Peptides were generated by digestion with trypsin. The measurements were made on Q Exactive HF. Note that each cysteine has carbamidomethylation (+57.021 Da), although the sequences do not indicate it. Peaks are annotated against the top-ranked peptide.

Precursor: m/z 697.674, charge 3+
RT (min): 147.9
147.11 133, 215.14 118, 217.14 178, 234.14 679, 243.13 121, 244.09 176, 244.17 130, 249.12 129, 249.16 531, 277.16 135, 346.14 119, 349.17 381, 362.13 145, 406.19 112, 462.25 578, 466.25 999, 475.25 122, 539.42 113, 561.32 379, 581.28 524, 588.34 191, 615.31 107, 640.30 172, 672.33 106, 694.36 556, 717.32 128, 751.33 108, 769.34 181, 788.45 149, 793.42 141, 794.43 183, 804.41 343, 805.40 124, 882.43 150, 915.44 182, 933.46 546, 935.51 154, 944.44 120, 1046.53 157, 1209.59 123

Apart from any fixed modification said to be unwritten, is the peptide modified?
No.

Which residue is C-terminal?
Lysine, i.e. K.

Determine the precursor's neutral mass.
Applying (m/z − 1.00728) × 3 yields 2090.000 Da.

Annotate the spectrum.
234.14: y2 | 462.25: y4 | 933.46: y8 | 249.16: a2 | 349.17: y3 | 561.32: y5 | 804.41: y7 | 915.44: y8-H2O | 244.09: internal EN | 640.30: b5 | 1046.53: y9 | 882.43: b7 | 277.16: b2 | 147.11: y1 | 249.12: internal TF | 1209.59: y10 | 243.13: internal LE | 215.14: internal LE-CO

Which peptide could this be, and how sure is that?
IYDTFLEYLENEVLDSK, probability 98%

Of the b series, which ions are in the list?
b2, b5 and b7.